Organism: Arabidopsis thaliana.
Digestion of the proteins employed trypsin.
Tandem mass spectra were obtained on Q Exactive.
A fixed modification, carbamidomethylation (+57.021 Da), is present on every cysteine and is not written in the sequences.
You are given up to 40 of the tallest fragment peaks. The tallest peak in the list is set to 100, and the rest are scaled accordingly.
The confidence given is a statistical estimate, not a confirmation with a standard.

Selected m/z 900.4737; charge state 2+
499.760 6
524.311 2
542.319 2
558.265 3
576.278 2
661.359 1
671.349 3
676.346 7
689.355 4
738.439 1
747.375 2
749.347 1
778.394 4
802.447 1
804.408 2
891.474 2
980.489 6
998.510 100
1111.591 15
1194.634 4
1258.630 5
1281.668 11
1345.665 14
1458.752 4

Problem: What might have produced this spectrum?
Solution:
1) EVLLSM[Oxidation]LPPGAPEQFR (very strong)

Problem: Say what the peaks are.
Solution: 499.76 [y9++]; 524.31 [b5-H2O]; 542.32 [b5]; 661.36 [a6]; 671.35 [b6-H2O]; 676.35 [y5]; 689.36 [b6]; 738.44 [b7-CH4SO]; 747.38 [y6]; 802.45 [b7]; 804.41 [y7]; 891.47 [prec-H2O++]; 980.49 [y9-H2O]; 998.51 [y9]; 1111.59 [y10]; 1194.63 [y11-CH4SO]; 1258.63 [y11]; 1281.67 [y12-CH4SO]; 1345.67 [y12]; 1458.75 [y13]

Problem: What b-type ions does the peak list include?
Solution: b5, b6 and b7.

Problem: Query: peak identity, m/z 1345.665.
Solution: The signal at m/z 1345.665 is annotated y12: the last 12 residues (SMLPPGAPEQFR), charge 1+.

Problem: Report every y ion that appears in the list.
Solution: y5, y6, y7, y9, y10, y11, y12 and y13.